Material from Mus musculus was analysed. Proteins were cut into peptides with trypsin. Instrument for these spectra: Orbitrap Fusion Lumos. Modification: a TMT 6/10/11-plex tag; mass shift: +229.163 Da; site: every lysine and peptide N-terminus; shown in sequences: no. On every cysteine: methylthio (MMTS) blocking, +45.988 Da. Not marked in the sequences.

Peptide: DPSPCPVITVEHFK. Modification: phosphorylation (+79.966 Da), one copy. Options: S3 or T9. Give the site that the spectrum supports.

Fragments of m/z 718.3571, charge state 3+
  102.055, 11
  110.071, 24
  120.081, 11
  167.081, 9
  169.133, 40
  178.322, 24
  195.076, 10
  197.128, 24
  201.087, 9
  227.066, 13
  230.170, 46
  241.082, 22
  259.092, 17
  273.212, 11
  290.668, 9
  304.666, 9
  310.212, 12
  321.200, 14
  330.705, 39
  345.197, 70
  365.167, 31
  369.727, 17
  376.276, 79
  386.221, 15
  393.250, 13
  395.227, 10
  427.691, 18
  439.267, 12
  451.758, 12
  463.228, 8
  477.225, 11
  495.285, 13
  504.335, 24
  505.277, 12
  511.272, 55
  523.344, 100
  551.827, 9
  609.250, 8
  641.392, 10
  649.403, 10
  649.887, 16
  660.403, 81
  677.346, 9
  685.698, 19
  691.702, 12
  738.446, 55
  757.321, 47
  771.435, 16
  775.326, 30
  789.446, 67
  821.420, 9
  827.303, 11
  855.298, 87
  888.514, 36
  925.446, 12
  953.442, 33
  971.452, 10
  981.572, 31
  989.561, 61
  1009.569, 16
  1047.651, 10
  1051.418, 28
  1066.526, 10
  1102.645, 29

It sits on S3: DPS[+79.9663]PCPVITVEHFK. S3 fits b5 at 855.298, y6 at 989.561 and y7 at 1102.645; the alternative, T9, fails to.

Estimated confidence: 0.99
Fragment annotation: 102.055 -> imm E, 110.071 -> imm H, 120.081 -> imm F, 169.133 -> internal-PV-28, 197.128 -> internal-PV, 230.170 -> cleaved tag, 310.212 -> internal-PVI, 330.705 -> y3^2, 345.197 -> b1, 376.276 -> y1, 386.221 -> y4-18^2, 395.227 -> y4^2, 495.285 -> y6^2, 511.272 -> b3-98, 523.344 -> y2, 551.827 -> y7^2, 609.250 -> b3, 649.887 -> y9^2, 660.403 -> y3, 685.698 -> p-98^3, 757.321 -> b5-98, 771.435 -> y4-18, 789.446 -> y4, 827.303 -> a5, 855.298 -> b5, 888.514 -> y5, 953.442 -> b7-98, 989.561 -> y6, 1051.418 -> b7, 1066.526 -> b8-98, 1102.645 -> y7